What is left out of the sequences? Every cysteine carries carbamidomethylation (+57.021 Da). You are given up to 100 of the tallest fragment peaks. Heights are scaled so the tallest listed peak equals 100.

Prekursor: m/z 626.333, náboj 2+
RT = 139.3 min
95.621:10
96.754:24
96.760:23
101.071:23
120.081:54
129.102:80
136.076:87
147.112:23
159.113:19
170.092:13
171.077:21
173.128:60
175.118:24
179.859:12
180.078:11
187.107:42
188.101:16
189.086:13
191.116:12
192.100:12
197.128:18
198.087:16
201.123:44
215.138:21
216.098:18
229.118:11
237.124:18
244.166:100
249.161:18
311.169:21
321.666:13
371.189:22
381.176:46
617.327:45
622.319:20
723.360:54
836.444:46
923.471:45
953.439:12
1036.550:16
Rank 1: QSLSLTSYQPK
Assignment confidence: very strong
PTMs: none
Theoretical neutral mass: 1250.6507 Da
Explained intensity: 66%
Bond coverage: 7 of 10
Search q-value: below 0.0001
From protein: Uncharacterized protein (TRIADDRAFT_60315, B3S7W1)
Neutral mass: 1250.651 Da
Fragment ions: 147.112 [y1]; 244.166 [y2]; 622.319 [y5]; 723.360 [y6]; 836.444 [y7]; 923.471 [y8]; 1036.550 [y9]; 216.098 [b2]; 129.102 [y1-H2O]; 198.087 [b2-H2O]; 311.169 [b3-H2O]; 101.071 [a1]; 188.101 [a2]; 617.327 [prec-H2O 2+]; 171.077 [int(TS-H2O)]; 173.128 [int(SL-CO)]; 189.086 [int(TS)]; 197.128 [int(LT-H2O)]; 201.123 [int(SL)]; 215.138 [int(LT)]; 136.076 [imm(Y)]

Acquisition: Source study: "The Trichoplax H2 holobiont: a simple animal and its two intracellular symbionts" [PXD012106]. Species sampled: Trichoplax sp. H2. Sample details: material: whole animals. The peptides result from digestion with trypsin. Tandem mass spectra were obtained on Q Exactive by means of HCD fragmentation.